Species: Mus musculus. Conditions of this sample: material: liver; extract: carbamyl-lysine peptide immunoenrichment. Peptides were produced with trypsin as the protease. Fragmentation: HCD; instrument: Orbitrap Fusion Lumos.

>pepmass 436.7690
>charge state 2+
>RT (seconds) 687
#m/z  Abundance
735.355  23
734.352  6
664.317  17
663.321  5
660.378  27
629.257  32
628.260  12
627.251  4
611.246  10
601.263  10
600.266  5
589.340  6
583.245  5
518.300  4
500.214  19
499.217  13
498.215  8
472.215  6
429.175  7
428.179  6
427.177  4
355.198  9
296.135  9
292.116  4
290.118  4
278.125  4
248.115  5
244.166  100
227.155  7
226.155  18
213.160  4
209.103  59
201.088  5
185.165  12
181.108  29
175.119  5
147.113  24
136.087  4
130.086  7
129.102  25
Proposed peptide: LVAATGK(+57.02)R
Match confidence: 40%
Precursor neutral mass: 871.523 Da
Peak labels:
y1 175.119
a2 185.165
b2 213.160
y4 518.300
y5 589.340
y6 660.378